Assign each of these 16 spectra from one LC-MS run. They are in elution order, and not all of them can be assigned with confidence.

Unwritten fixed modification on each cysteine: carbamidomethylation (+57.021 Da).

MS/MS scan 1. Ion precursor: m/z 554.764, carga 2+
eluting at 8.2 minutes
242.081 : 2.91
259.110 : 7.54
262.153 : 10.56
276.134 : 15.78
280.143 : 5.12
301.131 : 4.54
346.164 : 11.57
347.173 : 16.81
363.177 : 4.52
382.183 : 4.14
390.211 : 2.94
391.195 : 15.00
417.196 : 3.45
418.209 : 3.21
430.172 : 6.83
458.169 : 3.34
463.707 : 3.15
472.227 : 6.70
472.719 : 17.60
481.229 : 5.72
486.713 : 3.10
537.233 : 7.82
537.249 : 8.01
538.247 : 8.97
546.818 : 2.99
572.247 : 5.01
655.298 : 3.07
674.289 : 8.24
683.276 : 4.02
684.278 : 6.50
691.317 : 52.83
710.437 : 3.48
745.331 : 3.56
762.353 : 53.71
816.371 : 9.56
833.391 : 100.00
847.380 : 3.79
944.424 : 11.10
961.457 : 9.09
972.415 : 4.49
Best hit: FQAAHYESR, 95%
Modifications: none | Calculated monoisotopic mass: 1107.5098 Da
Ion assignments: 259.110 is b2-NH3 | 262.153 is y2 | 276.134 is b2 | 280.143 is internal-AAH | 301.131 is internal-HY | 346.164 is y5^2 | 347.173 is b3 | 391.195 is y3 | 417.196 is y7^2 | 418.209 is b4 | 430.172 is internal-HYE | 472.227 is y8-H2O^2 | 472.719 is y8-NH3^2 | 481.229 is y8^2 | 537.233 is y4-NH3 | 538.247 is b5-NH3 | 674.289 is y5-NH3 | 691.317 is y5 | 745.331 is y6-NH3 | 762.353 is y6 | 816.371 is y7-NH3 | 833.391 is y7 | 847.380 is b7 | 944.424 is y8-NH3 | 961.457 is y8

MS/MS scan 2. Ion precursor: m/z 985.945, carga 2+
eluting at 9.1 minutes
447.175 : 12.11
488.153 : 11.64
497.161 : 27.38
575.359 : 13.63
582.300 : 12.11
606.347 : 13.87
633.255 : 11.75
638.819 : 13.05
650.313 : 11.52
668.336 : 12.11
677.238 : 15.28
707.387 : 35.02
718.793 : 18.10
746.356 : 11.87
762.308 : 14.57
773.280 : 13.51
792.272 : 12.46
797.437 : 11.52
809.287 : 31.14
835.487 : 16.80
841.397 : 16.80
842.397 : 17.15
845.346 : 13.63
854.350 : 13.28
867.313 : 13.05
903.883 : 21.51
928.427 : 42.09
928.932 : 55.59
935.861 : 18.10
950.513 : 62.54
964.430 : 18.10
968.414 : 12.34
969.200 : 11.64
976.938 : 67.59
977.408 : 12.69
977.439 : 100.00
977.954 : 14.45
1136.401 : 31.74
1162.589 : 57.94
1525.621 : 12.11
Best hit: unknown

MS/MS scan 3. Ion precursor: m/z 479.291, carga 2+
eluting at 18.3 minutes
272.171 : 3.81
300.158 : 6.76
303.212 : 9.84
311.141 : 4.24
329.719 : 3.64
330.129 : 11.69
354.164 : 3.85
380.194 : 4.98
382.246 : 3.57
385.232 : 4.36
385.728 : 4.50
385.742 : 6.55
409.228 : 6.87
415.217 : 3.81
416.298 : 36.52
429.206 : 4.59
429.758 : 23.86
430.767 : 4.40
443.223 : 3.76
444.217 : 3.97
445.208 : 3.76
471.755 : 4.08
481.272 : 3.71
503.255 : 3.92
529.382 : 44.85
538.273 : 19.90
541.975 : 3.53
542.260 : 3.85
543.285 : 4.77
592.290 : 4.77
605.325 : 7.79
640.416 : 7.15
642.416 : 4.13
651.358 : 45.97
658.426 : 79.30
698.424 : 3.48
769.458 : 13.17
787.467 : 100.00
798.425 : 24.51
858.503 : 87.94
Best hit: GIEEILKR, 90%
Modifications: none | Calculated monoisotopic mass: 956.5655 Da
Ion assignments: 300.158 is b3 | 303.212 is y2 | 329.719 is y5^2 | 385.232 is y6-H2O^2 | 385.728 is y6-NH3^2 | 416.298 is y3 | 429.206 is b4 | 529.382 is y4 | 640.416 is y5-H2O | 658.426 is y5 | 769.458 is y6-H2O | 787.467 is y6

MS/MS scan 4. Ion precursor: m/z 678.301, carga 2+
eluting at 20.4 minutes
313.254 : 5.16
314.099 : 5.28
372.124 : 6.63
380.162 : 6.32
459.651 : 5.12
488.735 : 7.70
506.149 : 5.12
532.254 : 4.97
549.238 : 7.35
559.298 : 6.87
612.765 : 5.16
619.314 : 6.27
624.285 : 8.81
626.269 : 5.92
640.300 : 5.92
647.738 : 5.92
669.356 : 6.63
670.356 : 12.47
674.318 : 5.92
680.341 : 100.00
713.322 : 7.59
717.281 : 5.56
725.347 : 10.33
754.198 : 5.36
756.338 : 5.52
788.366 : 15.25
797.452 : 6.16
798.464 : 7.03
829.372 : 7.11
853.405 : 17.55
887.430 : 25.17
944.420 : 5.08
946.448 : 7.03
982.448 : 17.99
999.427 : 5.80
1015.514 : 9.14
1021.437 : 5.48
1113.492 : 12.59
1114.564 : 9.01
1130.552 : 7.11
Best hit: unknown

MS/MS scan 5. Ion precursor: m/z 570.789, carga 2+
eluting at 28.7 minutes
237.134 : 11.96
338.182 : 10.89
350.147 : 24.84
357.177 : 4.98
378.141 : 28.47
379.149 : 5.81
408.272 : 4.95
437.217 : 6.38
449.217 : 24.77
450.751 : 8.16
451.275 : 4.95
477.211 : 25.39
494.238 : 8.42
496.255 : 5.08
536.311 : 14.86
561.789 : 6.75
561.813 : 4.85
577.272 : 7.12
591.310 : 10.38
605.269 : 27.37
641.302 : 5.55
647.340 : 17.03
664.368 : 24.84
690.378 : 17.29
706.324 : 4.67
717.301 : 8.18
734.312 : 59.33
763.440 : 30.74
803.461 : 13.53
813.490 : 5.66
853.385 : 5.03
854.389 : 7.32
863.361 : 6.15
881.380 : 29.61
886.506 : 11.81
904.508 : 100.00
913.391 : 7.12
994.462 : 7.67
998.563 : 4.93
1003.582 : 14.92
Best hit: no peptide assigned
Some peaks fit a peptide that may have been co-isolated: HVTIVSELSR (2+), giving 237.134 is b2 | 338.182 is b3 | 591.310 is y5 | 690.378 is y6 | 803.461 is y7 | 904.508 is y8 | 1003.582 is y9

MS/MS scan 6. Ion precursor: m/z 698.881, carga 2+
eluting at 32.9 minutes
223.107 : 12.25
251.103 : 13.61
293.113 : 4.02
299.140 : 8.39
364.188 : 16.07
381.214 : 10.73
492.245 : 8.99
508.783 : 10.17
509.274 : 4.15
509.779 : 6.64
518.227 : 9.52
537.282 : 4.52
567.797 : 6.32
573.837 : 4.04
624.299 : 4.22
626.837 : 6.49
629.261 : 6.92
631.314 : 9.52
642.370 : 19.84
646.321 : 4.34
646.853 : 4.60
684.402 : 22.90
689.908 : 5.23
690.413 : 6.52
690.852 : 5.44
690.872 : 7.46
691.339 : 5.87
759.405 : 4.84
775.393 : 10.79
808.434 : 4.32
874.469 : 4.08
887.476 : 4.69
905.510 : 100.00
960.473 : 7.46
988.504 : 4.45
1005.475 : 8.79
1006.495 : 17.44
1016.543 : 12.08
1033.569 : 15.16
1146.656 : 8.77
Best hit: SYLQPYEQLKK, 75%; or something else, 25%
Ion assignments: 223.107 is a2 | 251.103 is b2 | 293.113 is internal-YE | 364.188 is b3 | 492.245 is b4 | 518.227 is internal-QPYE | 631.314 is internal-PYEQL | 646.853 is y10-NH3^2 | 759.405 is internal-PYEQLK | 905.510 is y7 | 1016.543 is y8-NH3 | 1033.569 is y8 | 1146.656 is y9

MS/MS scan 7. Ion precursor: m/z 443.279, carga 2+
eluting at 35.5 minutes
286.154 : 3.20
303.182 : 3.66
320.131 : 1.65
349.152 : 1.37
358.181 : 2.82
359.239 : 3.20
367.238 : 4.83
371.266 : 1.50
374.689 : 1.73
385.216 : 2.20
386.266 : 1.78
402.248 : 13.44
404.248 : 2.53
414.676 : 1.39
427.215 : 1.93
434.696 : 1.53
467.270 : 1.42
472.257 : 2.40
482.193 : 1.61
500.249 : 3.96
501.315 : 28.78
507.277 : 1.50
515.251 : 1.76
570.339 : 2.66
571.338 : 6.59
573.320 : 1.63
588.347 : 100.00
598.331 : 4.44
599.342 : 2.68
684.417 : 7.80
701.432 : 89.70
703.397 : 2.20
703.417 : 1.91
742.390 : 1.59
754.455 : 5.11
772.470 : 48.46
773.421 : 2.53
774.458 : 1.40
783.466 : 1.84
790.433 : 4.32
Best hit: LALSVVQR, 98%
Modifications: none | Calculated monoisotopic mass: 884.5444 Da
Ion assignments: 286.154 is y2-NH3 | 303.182 is y2 | 367.238 is b4-H2O | 402.248 is y3 | 501.315 is y4 | 570.339 is y5-H2O | 588.347 is y5 | 701.432 is y6 | 754.455 is y7-H2O | 772.470 is y7

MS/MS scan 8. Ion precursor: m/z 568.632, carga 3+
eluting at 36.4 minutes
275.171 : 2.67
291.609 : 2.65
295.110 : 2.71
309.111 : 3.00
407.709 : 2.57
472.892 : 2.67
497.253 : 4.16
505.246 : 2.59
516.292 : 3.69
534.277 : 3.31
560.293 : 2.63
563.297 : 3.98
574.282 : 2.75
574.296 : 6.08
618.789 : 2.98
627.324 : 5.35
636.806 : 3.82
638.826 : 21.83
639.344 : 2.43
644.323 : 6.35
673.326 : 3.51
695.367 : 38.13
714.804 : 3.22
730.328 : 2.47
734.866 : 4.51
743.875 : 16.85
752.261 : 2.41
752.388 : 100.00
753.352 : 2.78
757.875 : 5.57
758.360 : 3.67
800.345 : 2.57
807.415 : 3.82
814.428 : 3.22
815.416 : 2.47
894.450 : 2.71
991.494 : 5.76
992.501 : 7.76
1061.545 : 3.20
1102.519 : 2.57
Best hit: SLNIERPSYQNLNR, 99%
Modifications: none | Calculated monoisotopic mass: 1702.8751 Da
Ion assignments: 516.292 is y4 | 574.296 is y9^2 | 627.324 is y5-NH3 | 638.826 is y10^2 | 695.367 is y11^2 | 743.875 is y12-NH3^2 | 752.388 is y12^2 | 807.415 is y6 | 894.450 is y7 | 991.494 is y8

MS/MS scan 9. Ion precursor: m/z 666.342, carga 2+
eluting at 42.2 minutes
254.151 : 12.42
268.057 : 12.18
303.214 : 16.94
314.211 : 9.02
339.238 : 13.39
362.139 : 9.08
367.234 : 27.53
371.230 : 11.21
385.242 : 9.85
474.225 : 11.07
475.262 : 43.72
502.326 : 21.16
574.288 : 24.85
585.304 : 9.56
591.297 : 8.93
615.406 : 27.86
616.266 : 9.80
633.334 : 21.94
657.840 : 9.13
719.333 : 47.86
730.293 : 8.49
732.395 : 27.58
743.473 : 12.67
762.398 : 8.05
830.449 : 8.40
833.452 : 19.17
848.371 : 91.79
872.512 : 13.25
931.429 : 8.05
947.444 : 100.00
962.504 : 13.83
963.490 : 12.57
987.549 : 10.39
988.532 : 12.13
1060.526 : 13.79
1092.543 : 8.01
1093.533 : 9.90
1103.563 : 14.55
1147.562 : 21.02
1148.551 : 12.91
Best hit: not identified

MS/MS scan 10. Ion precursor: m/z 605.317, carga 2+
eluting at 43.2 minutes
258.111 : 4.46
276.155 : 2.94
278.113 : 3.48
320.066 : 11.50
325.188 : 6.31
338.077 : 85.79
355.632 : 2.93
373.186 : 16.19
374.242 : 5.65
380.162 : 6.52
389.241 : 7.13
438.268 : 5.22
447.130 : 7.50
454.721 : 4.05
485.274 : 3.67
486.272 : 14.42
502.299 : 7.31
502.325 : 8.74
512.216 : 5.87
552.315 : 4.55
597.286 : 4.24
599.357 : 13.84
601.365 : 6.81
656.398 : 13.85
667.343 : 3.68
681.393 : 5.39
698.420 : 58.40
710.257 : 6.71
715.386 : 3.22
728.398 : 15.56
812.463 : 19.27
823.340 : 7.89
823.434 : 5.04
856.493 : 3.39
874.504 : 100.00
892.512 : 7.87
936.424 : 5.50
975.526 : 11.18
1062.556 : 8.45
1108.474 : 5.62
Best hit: FSYLFYKNK, 85%; or something else, 15%
Modifications: none | Calculated monoisotopic mass: 1208.6230 Da
Ion assignments: 380.162 is b3-H2O | 552.315 is y4 | 812.463 is y6 | 975.526 is y7 | 1062.556 is y8

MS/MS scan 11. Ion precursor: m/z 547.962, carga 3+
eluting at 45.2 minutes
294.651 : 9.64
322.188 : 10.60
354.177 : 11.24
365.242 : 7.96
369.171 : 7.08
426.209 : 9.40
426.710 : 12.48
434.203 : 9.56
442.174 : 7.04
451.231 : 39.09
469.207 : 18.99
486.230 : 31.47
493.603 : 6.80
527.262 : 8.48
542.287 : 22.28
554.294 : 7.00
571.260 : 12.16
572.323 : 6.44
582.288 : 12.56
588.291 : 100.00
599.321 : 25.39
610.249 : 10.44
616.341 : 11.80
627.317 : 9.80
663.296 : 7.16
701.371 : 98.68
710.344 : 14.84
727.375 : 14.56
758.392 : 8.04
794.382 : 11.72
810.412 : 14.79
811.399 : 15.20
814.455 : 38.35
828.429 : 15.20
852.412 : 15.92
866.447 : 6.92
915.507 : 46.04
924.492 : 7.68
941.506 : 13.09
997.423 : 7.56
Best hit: unknown

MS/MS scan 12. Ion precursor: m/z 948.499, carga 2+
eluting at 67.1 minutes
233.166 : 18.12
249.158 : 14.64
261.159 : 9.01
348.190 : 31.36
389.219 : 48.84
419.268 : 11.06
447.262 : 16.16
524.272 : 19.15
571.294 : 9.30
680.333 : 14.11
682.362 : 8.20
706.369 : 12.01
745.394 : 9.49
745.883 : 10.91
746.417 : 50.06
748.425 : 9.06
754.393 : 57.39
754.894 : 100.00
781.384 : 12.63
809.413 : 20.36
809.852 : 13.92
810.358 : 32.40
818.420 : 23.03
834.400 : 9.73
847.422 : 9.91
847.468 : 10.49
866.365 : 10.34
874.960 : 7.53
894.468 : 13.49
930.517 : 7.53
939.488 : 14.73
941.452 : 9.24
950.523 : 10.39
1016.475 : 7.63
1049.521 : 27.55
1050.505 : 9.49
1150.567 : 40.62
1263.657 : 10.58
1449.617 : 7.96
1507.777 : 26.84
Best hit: no reliable match

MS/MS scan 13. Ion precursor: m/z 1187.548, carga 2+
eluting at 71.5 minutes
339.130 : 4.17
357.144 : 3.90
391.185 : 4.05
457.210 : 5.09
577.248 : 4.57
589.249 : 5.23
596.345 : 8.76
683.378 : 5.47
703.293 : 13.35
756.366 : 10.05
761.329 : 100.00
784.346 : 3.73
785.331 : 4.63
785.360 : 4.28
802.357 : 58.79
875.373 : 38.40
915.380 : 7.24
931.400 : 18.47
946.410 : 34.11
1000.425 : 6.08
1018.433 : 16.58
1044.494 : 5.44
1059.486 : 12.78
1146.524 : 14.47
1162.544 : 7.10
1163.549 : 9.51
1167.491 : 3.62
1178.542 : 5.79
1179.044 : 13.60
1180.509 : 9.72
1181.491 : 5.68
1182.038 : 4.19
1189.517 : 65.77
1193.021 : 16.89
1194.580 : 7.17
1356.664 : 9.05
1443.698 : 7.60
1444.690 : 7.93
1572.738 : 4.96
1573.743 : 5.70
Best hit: no peptide assigned

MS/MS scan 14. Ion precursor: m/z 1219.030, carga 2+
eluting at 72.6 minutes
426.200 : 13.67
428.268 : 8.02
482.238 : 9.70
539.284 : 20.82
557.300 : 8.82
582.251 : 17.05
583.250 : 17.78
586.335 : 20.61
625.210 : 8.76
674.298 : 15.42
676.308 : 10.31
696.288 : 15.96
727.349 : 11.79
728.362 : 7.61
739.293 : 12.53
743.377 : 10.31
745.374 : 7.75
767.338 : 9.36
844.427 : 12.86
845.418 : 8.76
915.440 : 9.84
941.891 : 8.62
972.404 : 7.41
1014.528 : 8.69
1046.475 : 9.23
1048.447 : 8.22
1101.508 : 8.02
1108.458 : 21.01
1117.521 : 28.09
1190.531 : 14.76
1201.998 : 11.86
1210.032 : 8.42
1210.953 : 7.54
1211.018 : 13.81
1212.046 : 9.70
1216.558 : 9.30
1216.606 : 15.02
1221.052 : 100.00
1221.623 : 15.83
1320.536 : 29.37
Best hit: unassigned

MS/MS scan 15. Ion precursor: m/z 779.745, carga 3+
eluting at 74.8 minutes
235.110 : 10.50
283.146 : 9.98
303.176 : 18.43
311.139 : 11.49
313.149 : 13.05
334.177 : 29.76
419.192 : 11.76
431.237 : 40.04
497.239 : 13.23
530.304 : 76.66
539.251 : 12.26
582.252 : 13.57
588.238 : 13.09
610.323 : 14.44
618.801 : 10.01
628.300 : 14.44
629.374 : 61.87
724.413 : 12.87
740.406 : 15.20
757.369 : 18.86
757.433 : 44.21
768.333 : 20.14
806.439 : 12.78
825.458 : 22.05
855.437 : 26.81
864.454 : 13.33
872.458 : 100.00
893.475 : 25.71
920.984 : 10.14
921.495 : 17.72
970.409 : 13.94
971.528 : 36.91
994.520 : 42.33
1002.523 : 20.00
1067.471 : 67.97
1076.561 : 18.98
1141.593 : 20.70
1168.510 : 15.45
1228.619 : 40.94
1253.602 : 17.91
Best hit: unidentified

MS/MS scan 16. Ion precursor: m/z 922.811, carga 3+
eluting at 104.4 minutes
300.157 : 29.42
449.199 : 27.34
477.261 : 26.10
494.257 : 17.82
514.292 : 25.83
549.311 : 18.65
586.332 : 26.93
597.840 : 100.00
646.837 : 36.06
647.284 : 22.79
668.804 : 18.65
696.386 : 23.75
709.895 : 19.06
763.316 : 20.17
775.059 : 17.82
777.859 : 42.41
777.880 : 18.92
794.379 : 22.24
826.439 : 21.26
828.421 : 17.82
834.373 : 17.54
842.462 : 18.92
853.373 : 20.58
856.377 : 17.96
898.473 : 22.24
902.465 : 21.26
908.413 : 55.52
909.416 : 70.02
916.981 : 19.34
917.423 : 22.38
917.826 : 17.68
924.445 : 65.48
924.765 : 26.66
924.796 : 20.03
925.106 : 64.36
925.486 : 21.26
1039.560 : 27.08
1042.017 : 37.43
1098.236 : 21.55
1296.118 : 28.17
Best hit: QTVSIVVDIASVFDPDGVDIFFLNR, 60%; or something else, 40%
Ion assignments: 549.311 is y4 | 646.837 is y11^2 | 696.386 is y5 | 777.880 is y13^2 | 842.462 is b8

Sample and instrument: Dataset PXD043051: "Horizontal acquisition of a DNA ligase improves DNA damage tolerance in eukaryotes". Sample origin: Adineta vaga. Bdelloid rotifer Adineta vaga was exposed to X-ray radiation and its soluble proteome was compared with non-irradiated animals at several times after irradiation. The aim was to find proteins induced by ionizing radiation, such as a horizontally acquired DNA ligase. Recorded for this sample: material: whole animal soluble protein extract. Proteins were cut into peptides with trypsin. Instrument used: timsTOF Pro.